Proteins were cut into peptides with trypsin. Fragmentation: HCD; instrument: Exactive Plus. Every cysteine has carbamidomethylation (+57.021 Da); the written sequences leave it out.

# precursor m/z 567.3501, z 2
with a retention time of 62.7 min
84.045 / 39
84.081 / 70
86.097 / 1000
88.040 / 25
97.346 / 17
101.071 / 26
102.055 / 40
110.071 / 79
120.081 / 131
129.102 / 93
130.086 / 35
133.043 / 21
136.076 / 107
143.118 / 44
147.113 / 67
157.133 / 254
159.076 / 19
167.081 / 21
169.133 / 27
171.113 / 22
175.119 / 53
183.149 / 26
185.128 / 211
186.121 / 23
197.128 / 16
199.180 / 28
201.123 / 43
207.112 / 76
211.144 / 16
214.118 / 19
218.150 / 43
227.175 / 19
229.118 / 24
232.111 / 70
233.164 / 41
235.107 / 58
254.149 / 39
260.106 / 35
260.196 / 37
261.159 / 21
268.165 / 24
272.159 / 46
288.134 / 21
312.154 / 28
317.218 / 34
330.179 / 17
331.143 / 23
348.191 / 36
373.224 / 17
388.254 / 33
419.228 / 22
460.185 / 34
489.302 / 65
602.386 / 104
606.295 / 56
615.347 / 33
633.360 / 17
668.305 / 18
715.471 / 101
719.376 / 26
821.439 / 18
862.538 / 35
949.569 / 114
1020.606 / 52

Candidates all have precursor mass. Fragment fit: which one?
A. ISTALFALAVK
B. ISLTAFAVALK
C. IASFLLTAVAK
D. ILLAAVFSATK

C, that is, IASFLLTAVAK. Looking at matched b and y ions, we get 5 for A, 5 for B, 13 for C and 3 for D.

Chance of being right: 99%
Peak identities: Imm-K-NH3 (84.081); Imm-L/I (86.097); Imm-F (120.081); y1-H2O (129.102); y1-NH3 (130.086); internal-AV-CO (143.118); y1 (147.113); a2 (157.133); internal-AS (159.076); internal-AV (171.113); b2 (185.128); internal-LL-CO (199.180); y2-NH3 (201.123); internal-SF-CO (207.112); y2 (218.150); internal-LL (227.175); internal-FL-CO (233.164); internal-SF (235.107); b3-H2O (254.149); internal-FL (261.159); b3 (272.159); y3 (317.218); internal-SFL-H2O (330.179); internal-SFL (348.191); y4 (388.254); b4 (419.228); y5 (489.302); y6 (602.386); y7 (715.471); y8 (862.538); y9 (949.569); y10 (1020.606)